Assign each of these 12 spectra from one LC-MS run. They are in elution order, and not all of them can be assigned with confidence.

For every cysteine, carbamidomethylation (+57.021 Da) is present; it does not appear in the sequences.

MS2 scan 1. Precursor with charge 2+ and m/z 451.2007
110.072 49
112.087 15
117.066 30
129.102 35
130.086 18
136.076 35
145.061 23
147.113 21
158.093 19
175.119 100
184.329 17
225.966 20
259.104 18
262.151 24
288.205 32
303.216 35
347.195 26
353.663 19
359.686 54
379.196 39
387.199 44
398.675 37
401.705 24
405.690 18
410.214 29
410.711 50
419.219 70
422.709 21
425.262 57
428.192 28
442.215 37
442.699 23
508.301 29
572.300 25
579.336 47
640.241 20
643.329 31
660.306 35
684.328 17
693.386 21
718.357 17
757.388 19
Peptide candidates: none found
Measured neutral mass: 900.387 Da

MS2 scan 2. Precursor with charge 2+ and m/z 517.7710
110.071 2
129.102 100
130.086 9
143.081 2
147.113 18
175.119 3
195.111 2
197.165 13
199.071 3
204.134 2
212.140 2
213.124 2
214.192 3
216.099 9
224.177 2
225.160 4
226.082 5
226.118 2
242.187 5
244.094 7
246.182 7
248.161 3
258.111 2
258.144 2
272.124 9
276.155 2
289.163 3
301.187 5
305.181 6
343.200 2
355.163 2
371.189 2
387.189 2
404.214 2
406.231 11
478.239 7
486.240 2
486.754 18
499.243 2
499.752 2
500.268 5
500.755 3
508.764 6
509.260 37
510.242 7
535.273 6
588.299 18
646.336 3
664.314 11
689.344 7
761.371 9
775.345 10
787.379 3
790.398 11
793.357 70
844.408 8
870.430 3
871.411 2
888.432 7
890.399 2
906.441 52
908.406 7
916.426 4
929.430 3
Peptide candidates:
1. KIEEETGTK (99%)
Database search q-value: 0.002
Measured neutral mass: 1033.527 Da
Explained peaks:
129.102,y1-H2O
793.357,y7
906.441,y8
509.260,p-NH3(2+)
147.113,y1
664.314,y6
406.231,y4
775.345,y7-H2O
130.086,y1-NH3
888.432,b8
535.273,y5
305.181,y3
508.764,p-H2O(2+)
500.268,b4
242.187,b2
225.160,b2-NH3
214.192,a2
248.161,y2
870.430,b8-H2O
787.379,b7
224.177,b2-H2O
871.411,b8-NH3
Probable co-eluting peptide: KM(ox)DEIQEK, charge 2, m/z 518.75; its peaks: y2 276.155, y3 404.214, y5 646.336, y6 761.371, b7 890.399, y7 908.406

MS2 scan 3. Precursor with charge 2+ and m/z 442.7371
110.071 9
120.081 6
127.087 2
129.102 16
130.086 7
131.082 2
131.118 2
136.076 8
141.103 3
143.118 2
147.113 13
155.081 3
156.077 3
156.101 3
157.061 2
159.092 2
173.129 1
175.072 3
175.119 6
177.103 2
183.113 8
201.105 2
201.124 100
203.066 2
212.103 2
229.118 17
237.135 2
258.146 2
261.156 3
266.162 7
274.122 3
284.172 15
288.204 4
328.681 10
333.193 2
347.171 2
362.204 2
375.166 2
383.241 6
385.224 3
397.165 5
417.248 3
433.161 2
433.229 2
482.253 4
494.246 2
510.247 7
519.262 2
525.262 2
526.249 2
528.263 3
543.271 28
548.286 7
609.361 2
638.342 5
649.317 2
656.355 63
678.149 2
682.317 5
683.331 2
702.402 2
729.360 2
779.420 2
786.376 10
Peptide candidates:
1. DIICVHK (95%)
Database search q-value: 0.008
Measured neutral mass: 883.460 Da
Explained peaks:
201.124,a2
656.355,y5
543.271,y4
229.118,b2
129.102,y1-H2O
284.172,y2
147.113,y1
328.681,y5(2+)
110.071,immonium H
266.162,y2-H2O
510.247,internal ICVH
130.086,y1-NH3
383.241,y3
397.165,internal CVH
274.122,internal IC
385.224,y6(2+)
525.262,y4-H2O
526.249,y4-NH3
237.135,internal VH

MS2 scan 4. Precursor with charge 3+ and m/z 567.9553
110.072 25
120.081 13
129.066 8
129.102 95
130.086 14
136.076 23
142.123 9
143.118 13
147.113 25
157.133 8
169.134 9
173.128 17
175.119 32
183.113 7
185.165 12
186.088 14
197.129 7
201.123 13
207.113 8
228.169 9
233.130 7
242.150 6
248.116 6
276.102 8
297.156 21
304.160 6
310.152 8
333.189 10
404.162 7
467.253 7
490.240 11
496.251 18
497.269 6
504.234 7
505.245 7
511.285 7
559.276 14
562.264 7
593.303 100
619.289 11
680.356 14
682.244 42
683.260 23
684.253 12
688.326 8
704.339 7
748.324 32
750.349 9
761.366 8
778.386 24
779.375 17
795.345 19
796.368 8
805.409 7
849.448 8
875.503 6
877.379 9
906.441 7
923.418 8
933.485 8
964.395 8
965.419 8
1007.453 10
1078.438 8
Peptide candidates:
1. VKPVTVNSEEEWER (90%)
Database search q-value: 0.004
Measured neutral mass: 1700.844 Da
Explained peaks:
748.324,y5
175.119,y1
490.240,y3
619.289,y4
877.379,y6
228.169,b2
964.395,y7
310.152,y4(2+)
1078.438,y8
304.160,y2

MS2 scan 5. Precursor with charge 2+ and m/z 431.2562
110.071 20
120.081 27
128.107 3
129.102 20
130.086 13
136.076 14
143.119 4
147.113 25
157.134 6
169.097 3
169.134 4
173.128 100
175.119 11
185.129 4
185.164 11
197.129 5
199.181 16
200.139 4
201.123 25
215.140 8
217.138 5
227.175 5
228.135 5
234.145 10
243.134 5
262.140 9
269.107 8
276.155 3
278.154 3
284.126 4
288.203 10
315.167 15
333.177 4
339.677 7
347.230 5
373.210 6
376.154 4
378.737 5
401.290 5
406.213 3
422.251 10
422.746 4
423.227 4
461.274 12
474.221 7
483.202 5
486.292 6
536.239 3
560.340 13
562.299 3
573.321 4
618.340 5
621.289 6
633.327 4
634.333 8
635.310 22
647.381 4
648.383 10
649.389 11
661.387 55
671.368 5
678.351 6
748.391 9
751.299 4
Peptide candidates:
1. SLTVNISK (95%)
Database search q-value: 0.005
Measured neutral mass: 860.498 Da
Explained peaks:
173.128,a2
661.387,y6
147.113,y1
201.123,b2
129.102,y1-H2O
315.167,internal TVN
130.086,y1-NH3
560.340,y5
461.274,y4
422.251,p-H2O(2+)
234.145,y2
215.140,internal LT
347.230,y3
197.129,internal LT-H2O
378.737,y7-H2O(2+)
422.746,p-NH3(2+)
Probable co-eluting peptide: GGIM(ox)LPEK, charge 2, m/z 430.73; its peaks: b3 228.135, y2 276.155, y3 373.210, y4 486.292, y5 633.327

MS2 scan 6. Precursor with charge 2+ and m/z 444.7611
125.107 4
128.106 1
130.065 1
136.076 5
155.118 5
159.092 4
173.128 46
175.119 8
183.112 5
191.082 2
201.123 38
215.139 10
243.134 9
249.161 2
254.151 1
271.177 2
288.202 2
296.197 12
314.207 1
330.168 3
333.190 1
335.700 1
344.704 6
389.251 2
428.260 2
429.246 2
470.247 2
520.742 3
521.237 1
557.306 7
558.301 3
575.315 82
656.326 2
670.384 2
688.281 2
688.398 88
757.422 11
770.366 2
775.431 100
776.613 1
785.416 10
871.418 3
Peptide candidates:
1. LSLEGTLR (95%)
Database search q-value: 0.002
Measured neutral mass: 887.508 Da
Explained peaks:
775.431,y7
688.398,y6
575.315,y5
173.128,a2
201.123,b2
296.197,b3-H2O
757.422,y7-H2O
215.139,internal TL
243.134,internal LE
175.119,y1
557.306,y5-H2O
344.704,y6(2+)
183.112,b2-H2O
330.168,internal SLE
389.251,y3
288.202,y2
670.384,y6-H2O
429.246,y4-NH3
271.177,y2-NH3
428.260,y4-H2O
314.207,b3
335.700,y6-H2O(2+)

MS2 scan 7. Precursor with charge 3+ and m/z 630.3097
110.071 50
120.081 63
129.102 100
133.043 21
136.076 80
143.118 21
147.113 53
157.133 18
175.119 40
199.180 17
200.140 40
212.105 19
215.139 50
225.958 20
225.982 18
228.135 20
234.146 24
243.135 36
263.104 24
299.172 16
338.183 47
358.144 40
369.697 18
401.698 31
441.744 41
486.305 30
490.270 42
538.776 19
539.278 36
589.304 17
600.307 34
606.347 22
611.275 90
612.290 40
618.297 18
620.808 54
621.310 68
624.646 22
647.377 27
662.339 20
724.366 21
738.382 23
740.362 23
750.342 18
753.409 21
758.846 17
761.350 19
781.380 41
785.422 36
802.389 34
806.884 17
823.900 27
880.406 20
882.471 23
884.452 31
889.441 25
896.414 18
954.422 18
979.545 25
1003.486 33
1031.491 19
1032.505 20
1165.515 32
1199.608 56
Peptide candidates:
1. IEFDGQPVEICDPNKK (90%)
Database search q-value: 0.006
Measured neutral mass: 1887.907 Da
Explained peaks:
129.102,y1-H2O
120.081,immonium F
1199.608,y10
147.113,y1
215.139,a2
243.135,b2
600.307,y10(2+)
1003.486,y8
486.305,y4
823.900,y14(2+)
133.043,immonium C(cam)

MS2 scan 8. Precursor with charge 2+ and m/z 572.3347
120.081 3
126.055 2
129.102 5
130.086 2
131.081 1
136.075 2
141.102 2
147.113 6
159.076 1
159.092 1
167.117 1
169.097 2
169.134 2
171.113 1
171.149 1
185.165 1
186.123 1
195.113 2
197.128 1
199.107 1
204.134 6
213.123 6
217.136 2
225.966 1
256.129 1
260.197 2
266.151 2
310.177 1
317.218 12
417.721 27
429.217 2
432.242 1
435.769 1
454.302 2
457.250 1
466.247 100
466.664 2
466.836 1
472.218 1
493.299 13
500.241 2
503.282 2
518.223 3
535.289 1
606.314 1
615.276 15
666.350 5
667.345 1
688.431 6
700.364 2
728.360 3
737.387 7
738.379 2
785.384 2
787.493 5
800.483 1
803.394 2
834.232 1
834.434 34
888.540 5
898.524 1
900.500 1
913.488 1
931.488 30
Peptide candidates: unknown
Measured neutral mass: 1142.655 Da

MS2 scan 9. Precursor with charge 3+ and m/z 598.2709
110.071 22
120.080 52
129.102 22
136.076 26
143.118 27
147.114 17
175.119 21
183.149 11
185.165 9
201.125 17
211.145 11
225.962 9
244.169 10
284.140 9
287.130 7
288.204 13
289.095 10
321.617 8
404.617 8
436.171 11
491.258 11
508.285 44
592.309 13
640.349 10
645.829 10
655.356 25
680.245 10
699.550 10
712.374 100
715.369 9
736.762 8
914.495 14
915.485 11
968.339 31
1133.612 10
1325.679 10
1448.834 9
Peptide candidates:
1. CQFSSDGADIGFGIYR (90%)
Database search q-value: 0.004
Measured neutral mass: 1791.791 Da
Explained peaks:
712.374,y6
120.080,immonium F
508.285,y4
968.339,b9
136.076,immonium Y
655.356,y5
175.119,y1
491.258,y4-NH3
436.171,b3
289.095,b2

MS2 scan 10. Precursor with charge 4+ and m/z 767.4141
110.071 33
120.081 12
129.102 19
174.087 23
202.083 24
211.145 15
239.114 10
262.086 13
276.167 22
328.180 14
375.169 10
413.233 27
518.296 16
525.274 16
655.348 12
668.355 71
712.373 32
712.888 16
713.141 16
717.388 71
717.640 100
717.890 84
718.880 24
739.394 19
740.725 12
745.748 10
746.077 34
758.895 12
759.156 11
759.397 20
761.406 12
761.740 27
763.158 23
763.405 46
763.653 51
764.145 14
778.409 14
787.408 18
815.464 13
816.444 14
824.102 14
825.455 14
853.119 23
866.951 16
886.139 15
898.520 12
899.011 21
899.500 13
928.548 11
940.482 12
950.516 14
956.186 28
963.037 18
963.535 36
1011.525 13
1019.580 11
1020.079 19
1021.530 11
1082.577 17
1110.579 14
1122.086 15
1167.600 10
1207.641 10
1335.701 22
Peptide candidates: not identified
Measured neutral mass: 3065.627 Da

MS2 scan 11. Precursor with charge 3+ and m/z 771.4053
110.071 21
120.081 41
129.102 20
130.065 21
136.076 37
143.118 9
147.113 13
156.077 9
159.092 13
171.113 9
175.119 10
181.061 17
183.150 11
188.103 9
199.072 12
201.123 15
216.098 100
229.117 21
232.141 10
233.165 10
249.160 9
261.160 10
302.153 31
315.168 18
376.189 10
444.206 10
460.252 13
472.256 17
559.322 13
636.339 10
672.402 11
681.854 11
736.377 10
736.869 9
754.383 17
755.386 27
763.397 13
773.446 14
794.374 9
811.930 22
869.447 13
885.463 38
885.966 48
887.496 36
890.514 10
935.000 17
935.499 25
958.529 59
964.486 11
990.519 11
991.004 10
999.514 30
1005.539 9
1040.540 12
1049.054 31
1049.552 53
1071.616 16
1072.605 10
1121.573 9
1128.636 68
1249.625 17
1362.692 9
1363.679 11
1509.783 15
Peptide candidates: unidentified
Measured neutral mass: 2311.194 Da
Seems to contain ions of: LGMLGLANTLVVEGR, charge 2, m/z 771.94; its peaks: b2 171.113, y1 175.119, y2 232.141, b3 302.153, y4 460.252, b5 472.256, y5 559.322, y6 672.402, y7 773.446, y8 887.496, y9 958.529, y10 1071.616, y11 1128.636

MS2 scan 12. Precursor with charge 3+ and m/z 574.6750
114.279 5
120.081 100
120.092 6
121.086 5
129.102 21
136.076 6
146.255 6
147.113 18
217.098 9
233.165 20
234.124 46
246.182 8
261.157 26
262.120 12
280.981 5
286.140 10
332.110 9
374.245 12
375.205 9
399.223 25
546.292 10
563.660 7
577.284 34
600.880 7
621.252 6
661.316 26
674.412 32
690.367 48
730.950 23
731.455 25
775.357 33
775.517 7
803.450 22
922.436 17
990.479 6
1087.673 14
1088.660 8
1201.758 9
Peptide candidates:
1. NFLFLFLRPVTLNK (98%)
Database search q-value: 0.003
Measured neutral mass: 1721.003 Da
Explained peaks:
120.081,immonium F
234.124,a2
674.412,y11(2+)
261.157,y2
731.455,y12(2+)+i
730.950,y12(2+)
129.102,y1-H2O
147.113,y1
1087.673,y9
262.120,b2
374.245,y3
375.205,b3
600.880,y10(2+)
121.086,immonium F+i

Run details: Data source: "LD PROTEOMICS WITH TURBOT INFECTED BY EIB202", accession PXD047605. In terms of species, the sample is from Scophthalmus maximus. The proteins had been digested by trypsin. For these measurements the instrument was Q Exactive HF and fragmentation was done by HCD.